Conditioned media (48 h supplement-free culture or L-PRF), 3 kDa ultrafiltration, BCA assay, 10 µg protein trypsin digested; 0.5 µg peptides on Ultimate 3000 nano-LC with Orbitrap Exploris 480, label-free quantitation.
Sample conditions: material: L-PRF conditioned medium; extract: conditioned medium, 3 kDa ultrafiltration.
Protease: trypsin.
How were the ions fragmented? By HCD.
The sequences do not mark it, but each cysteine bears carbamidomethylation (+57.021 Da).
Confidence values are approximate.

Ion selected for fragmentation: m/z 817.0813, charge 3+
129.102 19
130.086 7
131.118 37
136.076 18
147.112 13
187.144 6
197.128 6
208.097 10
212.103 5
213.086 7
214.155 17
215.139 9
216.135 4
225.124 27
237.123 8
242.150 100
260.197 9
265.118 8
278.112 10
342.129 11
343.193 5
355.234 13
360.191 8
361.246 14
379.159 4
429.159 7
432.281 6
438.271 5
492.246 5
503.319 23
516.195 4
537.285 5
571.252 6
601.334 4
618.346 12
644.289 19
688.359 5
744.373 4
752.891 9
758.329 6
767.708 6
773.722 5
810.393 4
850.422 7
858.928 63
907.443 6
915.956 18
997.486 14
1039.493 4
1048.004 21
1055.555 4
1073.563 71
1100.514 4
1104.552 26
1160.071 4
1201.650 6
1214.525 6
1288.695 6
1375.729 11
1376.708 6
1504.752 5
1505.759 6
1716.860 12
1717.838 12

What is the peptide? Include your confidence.
IQLTYNPDESSKPNMIDAATLK (99%)

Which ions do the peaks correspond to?
242.150 → b2
1073.563 → y10
858.928 → y16 2+
225.124 → b2-NH3
1104.552 → y20 2+
503.319 → y5
1048.004 → y19 2+
129.102 → y1-H2O
644.289 → PDESSK internal
915.956 → y17 2+
136.076 → immonium Y
214.155 → a2
361.246 → y3
997.486 → y18 2+
355.234 → b3
147.112 → y1
1716.860 → y16
618.346 → y6
342.129 → PDE internal
1375.729 → y13
278.112 → YN internal
752.891 → y14 2+
260.197 → y2
215.139 → LT internal
265.118 → TY internal
237.123 → TY-CO internal
429.159 → PDES internal
213.086 → PD internal
850.422 → y16-NH3 2+
130.086 → y1-NH3
432.281 → y4
197.128 → LT-H2O internal
1505.759 → y14 isotope
1288.695 → y12
1201.650 → y11
907.443 → b16-H2O 2+
187.144 → LT-CO internal
571.252 → PNMID internal
688.359 → y13 2+
537.285 → y10 2+
212.103 → NP internal
1504.752 → y14
492.246 → LTYN internal
438.271 → b4-H2O
379.159 → TYN internal
810.393 → y15 2+
1160.071 → y21-NH3 2+
1055.555 → y10-H2O
744.373 → y14-NH3 2+
516.195 → PDESS internal
1039.493 → y19-NH3 2+
601.334 → y11 2+
216.135 → SK internal

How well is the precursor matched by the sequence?
The m/z calculates to 817.0808, so the error is +0.6 ppm.

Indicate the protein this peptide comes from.
Fibrinogen gamma chain (FGG, P02679), residues 90 to 111.

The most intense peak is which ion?
m/z 242.150: b2, the first 2 residues (IQ), charge 1+.

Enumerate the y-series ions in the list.
y1, y2, y3, y4, y5, y6, y10, y11, y12, y13, y14, y15, y16, y17, y18, y19 and y20.